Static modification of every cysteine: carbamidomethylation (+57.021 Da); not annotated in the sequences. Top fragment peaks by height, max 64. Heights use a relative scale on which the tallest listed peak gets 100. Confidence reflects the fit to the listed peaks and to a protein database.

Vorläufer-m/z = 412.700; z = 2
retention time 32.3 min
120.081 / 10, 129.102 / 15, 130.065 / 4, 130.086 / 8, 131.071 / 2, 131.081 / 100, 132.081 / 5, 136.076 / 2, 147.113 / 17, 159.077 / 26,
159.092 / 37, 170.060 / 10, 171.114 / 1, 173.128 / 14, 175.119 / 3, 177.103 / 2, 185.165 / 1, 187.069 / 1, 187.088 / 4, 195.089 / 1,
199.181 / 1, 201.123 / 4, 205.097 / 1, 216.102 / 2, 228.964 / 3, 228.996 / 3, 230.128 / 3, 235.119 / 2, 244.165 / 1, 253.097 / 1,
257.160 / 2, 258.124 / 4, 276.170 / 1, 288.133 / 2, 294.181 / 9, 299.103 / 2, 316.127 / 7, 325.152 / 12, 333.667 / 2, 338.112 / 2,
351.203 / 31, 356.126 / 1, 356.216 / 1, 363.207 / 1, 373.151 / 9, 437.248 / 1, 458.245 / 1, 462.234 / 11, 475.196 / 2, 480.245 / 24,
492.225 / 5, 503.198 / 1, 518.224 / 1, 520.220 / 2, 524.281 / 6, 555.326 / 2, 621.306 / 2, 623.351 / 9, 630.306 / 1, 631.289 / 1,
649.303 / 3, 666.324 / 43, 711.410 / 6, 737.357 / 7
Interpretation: SAWEGFK (0.99)
Modified residues: none
Elemental formula: C39H53N9O11
Calculated monoisotopic mass: 823.3865 Da
Marked peaks:
120.081 / 10 immonium F, 129.102 / 15 y1-H2O, 130.065 / 4 none, 130.086 / 8 y1-NH3, 131.071 / 2 none, 131.081 / 100 a2, 132.081 / 5 none, 136.076 / 2 none, 147.113 / 17 y1, 159.077 / 26 b2,
159.092 / 37 immonium W, 170.060 / 10 none, 171.114 / 1 none, 173.128 / 14 none, 175.119 / 3 none, 177.103 / 2 internal-GF-CO, 185.165 / 1 none, 187.069 / 1 none, 187.088 / 4 none, 195.089 / 1 none,
199.181 / 1 none, 201.123 / 4 none, 205.097 / 1 internal-GF, 216.102 / 2 none, 228.964 / 3 none, 228.996 / 3 none, 230.128 / 3 internal-AW-CO, 235.119 / 2 none, 244.165 / 1 none, 253.097 / 1 none,
257.160 / 2 none, 258.124 / 4 internal-AW, 276.170 / 1 y2-H2O, 288.133 / 2 internal-WE-CO, 294.181 / 9 y2, 299.103 / 2 none, 316.127 / 7 internal-WE, 325.152 / 12 y5-NH3++, 333.667 / 2 y5++, 338.112 / 2 none,
351.203 / 31 y3, 356.126 / 1 none, 356.216 / 1 none, 363.207 / 1 none, 373.151 / 9 internal-WEG, 437.248 / 1 none, 458.245 / 1 none, 462.234 / 11 y4-H2O, 475.196 / 2 none, 480.245 / 24 y4,
492.225 / 5 none, 503.198 / 1 none, 518.224 / 1 none, 520.220 / 2 internal-WEGF, 524.281 / 6 none, 555.326 / 2 none, 621.306 / 2 none, 623.351 / 9 none, 630.306 / 1 none, 631.289 / 1 none,
649.303 / 3 y5-NH3, 666.324 / 43 y5, 711.410 / 6 none, 737.357 / 7 y6

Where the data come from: Experimental condition: organism: Metallosphaera javensis; material: whole cells; treatment: none (host monoculture). Proteolysis: trypsin. The spectra come from Orbitrap Exploris 480, and fragmentation was by HCD.